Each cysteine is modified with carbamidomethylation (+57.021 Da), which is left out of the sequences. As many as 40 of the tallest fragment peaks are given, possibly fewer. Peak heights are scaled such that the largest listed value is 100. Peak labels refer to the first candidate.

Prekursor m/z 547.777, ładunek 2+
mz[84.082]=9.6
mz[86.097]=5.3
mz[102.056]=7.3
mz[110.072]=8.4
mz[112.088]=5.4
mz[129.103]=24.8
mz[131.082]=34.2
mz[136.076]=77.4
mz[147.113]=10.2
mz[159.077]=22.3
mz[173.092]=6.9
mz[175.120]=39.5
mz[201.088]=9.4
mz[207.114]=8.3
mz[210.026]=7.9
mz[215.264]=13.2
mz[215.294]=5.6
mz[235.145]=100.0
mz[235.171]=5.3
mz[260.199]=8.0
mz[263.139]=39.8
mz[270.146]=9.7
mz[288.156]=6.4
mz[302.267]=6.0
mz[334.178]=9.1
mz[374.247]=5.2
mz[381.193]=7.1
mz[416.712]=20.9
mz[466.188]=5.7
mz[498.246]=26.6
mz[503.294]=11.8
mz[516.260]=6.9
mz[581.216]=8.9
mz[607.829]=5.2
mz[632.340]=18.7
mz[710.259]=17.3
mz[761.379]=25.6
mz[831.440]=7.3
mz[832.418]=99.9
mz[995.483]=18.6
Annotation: {"175.120": "y1 +R", "374.247": "y3 +AK", "503.294": "y4 +E", "632.340": "y5 +E", "761.379": "y6 +E", "381.193": "y6^2+", "832.418": "y7 +A", "416.712": "y7^2+", "995.483": "y8 +Y", "498.246": "y8^2+", "263.139": "b2 +VY", "334.178": "b3 +A", "235.145": "a2", "173.092": "AE-CO internal", "201.088": "AE internal", "84.082": "imm. K-NH3", "102.056": "imm. E", "112.088": "imm. R-NH3", "136.076": "imm. Y"}
Best hit: VYAEEEAKR
Match probability: 99%
Chemical formula: C47H75N13O17 | Intensity explained: 70% | Bond coverage: 7 of 8 | From protein: Eukaryotic initiation factor 2 alpha subunit (EIF2alpha, D7FRM5) | Location: 8-16 | Neutral mass: 1093.539 Da | Order not fixed by the main ion series: A7-K8

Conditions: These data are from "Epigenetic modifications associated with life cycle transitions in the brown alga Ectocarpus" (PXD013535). The sample material stems from Ectocarpus siliculosus. Sample details: strain: Ec32; material: histones from isolated nuclei; extract: acid-extracted histones, SDS-PAGE gel band, protease digest. Enzyme: trypsin. Instrument used: Q Exactive HF-X. Fragmentation used: HCD.